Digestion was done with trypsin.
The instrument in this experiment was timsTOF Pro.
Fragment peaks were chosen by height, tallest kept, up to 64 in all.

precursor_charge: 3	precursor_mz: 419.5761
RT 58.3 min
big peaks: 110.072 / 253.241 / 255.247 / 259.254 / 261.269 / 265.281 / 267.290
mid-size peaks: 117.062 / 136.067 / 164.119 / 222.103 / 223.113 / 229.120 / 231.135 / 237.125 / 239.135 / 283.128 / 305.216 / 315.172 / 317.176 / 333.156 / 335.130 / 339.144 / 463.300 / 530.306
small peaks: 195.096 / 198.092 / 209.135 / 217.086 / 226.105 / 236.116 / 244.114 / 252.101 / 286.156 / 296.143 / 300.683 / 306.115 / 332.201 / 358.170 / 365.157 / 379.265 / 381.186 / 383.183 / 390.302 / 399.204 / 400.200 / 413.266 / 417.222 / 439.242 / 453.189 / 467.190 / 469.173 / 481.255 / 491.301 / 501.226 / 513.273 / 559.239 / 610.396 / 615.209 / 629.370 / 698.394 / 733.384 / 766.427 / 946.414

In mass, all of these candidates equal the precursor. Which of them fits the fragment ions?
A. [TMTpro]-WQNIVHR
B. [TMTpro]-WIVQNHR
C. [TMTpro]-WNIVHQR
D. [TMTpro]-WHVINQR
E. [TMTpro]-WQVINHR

D
For the b and y ions, the match counts are 3 for A, 2 for B, 2 for C, 5 for D and 2 for E.

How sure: 90%
Ions assigned: 110.072 imm. H; 286.156 y2-NH3; 305.216 tag ion; 400.200 y3-NH3; 417.222 y3; 463.300 a1; 491.301 b1; 513.273 y4-NH3; 530.306 y4; 629.370 y5; 766.427 y6